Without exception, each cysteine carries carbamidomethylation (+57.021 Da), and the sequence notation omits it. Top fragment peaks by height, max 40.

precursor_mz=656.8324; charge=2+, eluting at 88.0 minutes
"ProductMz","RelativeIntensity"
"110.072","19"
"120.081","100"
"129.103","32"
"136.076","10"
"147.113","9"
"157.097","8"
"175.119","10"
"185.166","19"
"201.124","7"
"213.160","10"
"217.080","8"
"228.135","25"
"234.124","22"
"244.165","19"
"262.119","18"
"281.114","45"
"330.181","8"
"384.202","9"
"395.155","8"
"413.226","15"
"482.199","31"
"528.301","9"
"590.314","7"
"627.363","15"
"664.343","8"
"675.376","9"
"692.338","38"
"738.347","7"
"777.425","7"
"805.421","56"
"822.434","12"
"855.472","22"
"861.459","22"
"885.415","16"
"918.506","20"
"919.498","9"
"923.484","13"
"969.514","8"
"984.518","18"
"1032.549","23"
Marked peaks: y2 +FD (281.114); y3 +N (395.155); b5 (482.199); b7 +PI (692.338); b8 +I (805.421); b9 +L (918.506); b10 +N (1032.549); b11^2 +F (590.314); a7 (664.343); a8 (777.425); int. LN (228.135); int. NF-CO (234.124); int. NF (262.119); imm(H) (110.072); imm(F) (120.081)
Top candidate: ATGHDPIILNFD
Estimated confidence: 99%
Calculated monoisotopic mass: 1311.6459 Da; Error: +3.3 ppm; Explained intensity: 57%; Bond coverage: 6 of 11; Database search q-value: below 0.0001; From protein: Prolyl-tRNA synthetase associated domain-containing protein 1 (Prorsd1, Q9D820); Residues: 158-169; Taxon: Mus musculus; Precursor neutral mass: 1311.650 Da
Another precursor seems to contribute: VLEGHSDFINDLVFHPK (3+), giving y1 (147.113); b2 (213.160); y2 (244.165); y5 (627.363); b7 (738.347); y7 (855.472); b8 (885.415); y8 (969.514)

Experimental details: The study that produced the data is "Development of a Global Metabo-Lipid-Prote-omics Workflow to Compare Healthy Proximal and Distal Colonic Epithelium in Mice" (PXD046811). Sample organism: Mus musculus. Conditions of this sample: genotype: wild type; health: healthy. Digestion enzyme: trypsin. Recorded with HCD fragmentation (instrument: Q Exactive HF-X).